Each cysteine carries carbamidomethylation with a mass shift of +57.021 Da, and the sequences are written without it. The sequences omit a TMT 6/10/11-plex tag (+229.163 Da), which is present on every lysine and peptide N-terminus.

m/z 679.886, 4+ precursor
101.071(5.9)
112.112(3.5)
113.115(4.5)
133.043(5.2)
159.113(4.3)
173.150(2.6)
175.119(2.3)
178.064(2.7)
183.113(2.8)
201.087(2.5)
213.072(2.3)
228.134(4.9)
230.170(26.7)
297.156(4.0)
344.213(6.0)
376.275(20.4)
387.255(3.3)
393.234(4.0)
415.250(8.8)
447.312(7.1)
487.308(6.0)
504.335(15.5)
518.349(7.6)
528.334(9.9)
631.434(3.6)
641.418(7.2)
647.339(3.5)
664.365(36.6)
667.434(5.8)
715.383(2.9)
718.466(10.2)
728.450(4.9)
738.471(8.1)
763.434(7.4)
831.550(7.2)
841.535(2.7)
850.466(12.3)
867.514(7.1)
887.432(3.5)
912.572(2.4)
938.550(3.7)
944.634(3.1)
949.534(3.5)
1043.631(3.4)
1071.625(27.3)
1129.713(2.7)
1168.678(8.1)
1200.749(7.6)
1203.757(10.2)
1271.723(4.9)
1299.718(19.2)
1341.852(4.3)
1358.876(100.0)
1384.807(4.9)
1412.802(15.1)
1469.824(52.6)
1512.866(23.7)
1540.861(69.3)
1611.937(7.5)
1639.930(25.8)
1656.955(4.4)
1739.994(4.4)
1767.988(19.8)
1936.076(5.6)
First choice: YTYGKPMLGAVQVSVCQK
ID confidence: firm
Mods: only the fixed ones | Explained intensity: 62% | Bond coverage: 14 of 17 | Source protein: Alpha-2-macroglobulin-like protein 1 (A2ML1, A8K2U0) | Precursor neutral mass: 2715.515 Da | Order not shown by the fragments: T2-K5
Fragment assignments:
Imm-Q: 101.071
Imm-C(cam): 133.043
int(VQ): 228.134
cleaved tag: 230.170
y1: 376.275
b1: 393.234
y2-NH3: 487.308
y2: 504.335
y3-NH3: 647.339
y3: 664.365
y4: 763.434
y5: 850.466
y6: 949.534
a5: 1043.631
b5: 1071.625
b6: 1168.678
a7: 1271.723
b7: 1299.718
a8: 1384.807
b8: 1412.802
b9: 1469.824
a10: 1512.866
b10: 1540.861
a11: 1611.937
b11: 1639.930
a12: 1739.994
b12: 1767.988
b14-H2O: 1936.076

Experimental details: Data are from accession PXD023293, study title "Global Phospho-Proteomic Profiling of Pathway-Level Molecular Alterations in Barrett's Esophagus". The sample material stems from Homo sapiens. Conditions of this sample: material: esophageal biopsy; multiplexed: Barrett's esophagus, paired adjacent normal and non-Barrett's control biopsies. Proteins were proteolysed with trypsin. The peptides were measured on Q Exactive HF-X. These are deconvoluted peaks, so an ion of higher charge, the precursor included, can appear at its 1+ m/z.